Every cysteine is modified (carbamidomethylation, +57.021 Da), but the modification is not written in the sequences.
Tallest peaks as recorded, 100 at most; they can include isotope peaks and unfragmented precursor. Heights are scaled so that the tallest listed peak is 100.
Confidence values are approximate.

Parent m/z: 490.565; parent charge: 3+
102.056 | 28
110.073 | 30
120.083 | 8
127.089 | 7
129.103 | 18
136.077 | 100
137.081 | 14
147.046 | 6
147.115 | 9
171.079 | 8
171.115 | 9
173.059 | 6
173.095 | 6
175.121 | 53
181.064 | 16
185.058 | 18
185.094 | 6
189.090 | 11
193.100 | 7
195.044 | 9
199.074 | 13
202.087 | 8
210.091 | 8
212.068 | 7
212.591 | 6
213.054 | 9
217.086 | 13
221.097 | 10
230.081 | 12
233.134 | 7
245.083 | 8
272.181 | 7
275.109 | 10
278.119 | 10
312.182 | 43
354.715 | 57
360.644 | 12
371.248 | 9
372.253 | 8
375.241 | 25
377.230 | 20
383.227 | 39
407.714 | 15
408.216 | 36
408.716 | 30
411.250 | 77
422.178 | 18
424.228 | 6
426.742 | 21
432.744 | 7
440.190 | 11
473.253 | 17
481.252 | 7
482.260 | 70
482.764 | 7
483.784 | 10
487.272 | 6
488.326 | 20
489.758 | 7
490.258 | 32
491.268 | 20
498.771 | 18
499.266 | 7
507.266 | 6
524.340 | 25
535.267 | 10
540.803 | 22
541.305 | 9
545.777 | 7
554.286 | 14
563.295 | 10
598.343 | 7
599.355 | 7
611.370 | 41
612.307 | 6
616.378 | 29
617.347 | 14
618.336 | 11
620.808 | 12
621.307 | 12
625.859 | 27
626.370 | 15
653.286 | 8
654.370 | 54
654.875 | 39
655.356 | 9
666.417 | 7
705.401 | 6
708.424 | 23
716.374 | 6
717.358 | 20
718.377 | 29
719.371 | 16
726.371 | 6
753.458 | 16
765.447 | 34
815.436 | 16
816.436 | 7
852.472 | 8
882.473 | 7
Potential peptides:
  DNDENEHQLSLR (prob. 0.99)
PTMs: none
Theoretical neutral mass: 1468.6542 Da
Matched intensity: 18%
Bond coverage: 8 of 11
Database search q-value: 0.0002
From protein: Nucleophosmin (NPM1, P06748)
Taxon: Homo sapiens
Observed mass: 1468.673 Da
Termini: one end was not made by the enzyme
Order not fixed by the main ion series: D1-N2, N5-E6, S10-L11
Ion assignments: 102.056 = Imm-E | 110.073 = Imm-H | 175.121 = y(1) | 202.087 = a(2) | 212.068 = b(2)-H2O | 213.054 = b(2)-NH3 | 230.081 = b(2) | 375.241 = y(3) | 377.230 = y(6)^2 | 432.744 = y(7)-H2O^2 | 488.326 = y(4) | 498.771 = y(8)^2 | 554.286 = y(9)-H2O^2 | 563.295 = y(9)^2 | 599.355 = y(5)-NH3 | 616.378 = y(5) | 620.808 = y(10)^2 | 621.307 = y(10)^2 13C

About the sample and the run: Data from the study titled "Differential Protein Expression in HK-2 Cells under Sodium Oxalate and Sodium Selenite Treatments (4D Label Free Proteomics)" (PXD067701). Sample organism: Homo sapiens. Conditions of this sample: strain: HK-2; material: cells; treatment: sodium oxalate. Protease for the digest: trypsin. Acquisition: HCD on Q Exactive.